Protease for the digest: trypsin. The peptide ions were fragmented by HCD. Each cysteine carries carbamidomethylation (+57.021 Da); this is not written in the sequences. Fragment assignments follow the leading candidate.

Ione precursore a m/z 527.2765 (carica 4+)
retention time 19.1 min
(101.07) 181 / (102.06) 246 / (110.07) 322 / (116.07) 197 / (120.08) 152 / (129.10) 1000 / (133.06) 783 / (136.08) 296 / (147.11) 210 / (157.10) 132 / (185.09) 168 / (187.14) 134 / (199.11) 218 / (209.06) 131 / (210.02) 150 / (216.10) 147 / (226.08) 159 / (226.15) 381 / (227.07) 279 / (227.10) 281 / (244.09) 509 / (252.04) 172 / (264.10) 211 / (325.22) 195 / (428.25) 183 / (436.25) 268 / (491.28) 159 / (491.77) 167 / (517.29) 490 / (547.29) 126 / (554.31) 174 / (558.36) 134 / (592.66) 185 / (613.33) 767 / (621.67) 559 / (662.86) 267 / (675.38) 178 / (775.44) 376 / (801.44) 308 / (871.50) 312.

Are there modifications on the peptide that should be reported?
No.

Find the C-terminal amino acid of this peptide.
Lysine, K.

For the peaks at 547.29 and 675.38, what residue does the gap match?
The peaks are 128.09 apart, matching lysine (K) with residue mass 128.09.

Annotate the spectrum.
147.11: y1
547.29: y4
675.38: y5
871.50: y7
436.25: y7^2
613.33: y10^2
662.86: y11^2
775.44: y13^2
517.29: y13^3
592.66: y15^3
621.67: y16^3
244.09: b2
129.10: y1-H2O
491.28: y8-H2O^2
491.77: y8-NH3^2
226.08: b2-H2O
227.07: b2-NH3
216.10: a2
157.10: internal-SP-CO
185.09: internal-SP
199.11: internal-PE-CO
226.15: internal-PK
227.10: internal-PE
325.22: internal-PKV
101.07: Imm-Q
102.06: Imm-E

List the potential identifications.
DQSPEPKVPEQPVKEDRK
Probability correct: 99%

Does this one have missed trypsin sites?
The sequence shows 3: after K7, K14 and R17.

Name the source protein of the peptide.
A-kinase anchor protein 3 (AKAP3, O75969), residues 610 to 627.

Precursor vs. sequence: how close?
The calculated m/z comes out at 527.2761, for an error of +0.8 ppm.

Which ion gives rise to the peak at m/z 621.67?
Peak m/z 621.67 -> y16^3: the last 16 residues (SPEPKVPEQPVKEDRK), charge 3+.